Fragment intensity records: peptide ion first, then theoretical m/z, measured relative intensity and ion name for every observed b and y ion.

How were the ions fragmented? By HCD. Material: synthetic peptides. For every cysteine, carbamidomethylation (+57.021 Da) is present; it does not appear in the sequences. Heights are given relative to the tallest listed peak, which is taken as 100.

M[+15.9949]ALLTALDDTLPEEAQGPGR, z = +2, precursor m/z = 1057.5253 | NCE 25
[175.12,2] y1
[219.08,10] b2
[329.19,5] y3
[332.16,27] b3
[386.21,12] y4
[445.25,10] b4
[514.27,6] y5
[546.30,9] b5
[585.31,8] y6
[617.33,11] b6
[714.35,4] y7
[730.42,7] b7
[843.40,2] y8
[845.44,3] b8
[940.45,100] y9
[948.49,1] y18²⁺
[960.47,5] b9
[1053.53,16] y10
[1061.52,10] b10
[1154.58,12] y11
[1174.60,7] b11
[1269.61,16] y12
[1384.63,38] y13
[1497.72,30] y14
[1568.76,27] y15
[1669.80,32] y16
[1782.89,12] y17
[1895.97,1] y18

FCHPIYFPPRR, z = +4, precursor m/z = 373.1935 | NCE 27
[175.12,9] y1
[223.09,2] b3²⁺
[263.17,14] y4²⁺
[336.70,7] y5²⁺
[349.20,15] y8³⁺
[394.89,7] y9³⁺
[418.23,37] y6²⁺
[428.27,4] y3
[445.17,9] b3
[448.23,27] y10³⁺
[474.77,20] y7²⁺
[523.30,100] y8²⁺
[525.33,12] y4
[672.39,2] y5
[835.46,4] y6

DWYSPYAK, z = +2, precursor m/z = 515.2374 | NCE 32
[147.11,8] y1
[218.15,25] y2
[302.11,69] b2
[381.21,10] y3
[465.18,4] b3
[478.27,88] y4
[552.21,1] b4
[565.30,56] y5
[728.36,100] y6

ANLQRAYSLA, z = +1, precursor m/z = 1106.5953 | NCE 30
[186.09,19] b2
[299.17,23] b3
[427.23,13] b4
[583.33,79] b5
[817.43,16] b7
[904.46,21] b8
[1017.55,31] b9
[1035.56,100] y9

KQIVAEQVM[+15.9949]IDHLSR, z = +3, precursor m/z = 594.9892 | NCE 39
[175.12,19] y1
[256.65,7] y4²⁺
[257.16,11] b2
[262.15,19] y2
[335.20,3] b6²⁺
[370.24,7] b3
[375.24,16] y3
[444.22,4] y7²⁺
[469.31,9] b4
[493.76,3] y8²⁺
[512.29,100] y4
[540.35,11] b5
[627.32,44] y5
[669.39,10] b6
[740.40,38] y6
[797.45,15] b7
[887.44,12] y7
[896.52,3] b8
[986.51,10] y8
[1114.57,4] y9

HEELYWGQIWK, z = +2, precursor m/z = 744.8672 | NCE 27
[147.11,20] y1
[267.11,100] b2
[333.19,75] y2
[396.15,28] b3
[429.69,4] b6²⁺
[446.28,17] y3
[458.20,3] b7²⁺
[509.24,35] b4
[522.23,4] b8²⁺
[574.33,4] y4
[578.77,3] b9²⁺
[631.36,34] y5
[671.81,7] b10²⁺
[672.30,39] b5
[817.44,36] y6
[858.38,22] b6
[915.40,9] b7
[980.50,41] y7
[1043.46,44] b8
[1093.58,27] y8
[1156.54,54] b9
[1222.63,79] y9
[1342.62,11] b10
[1351.67,51] y10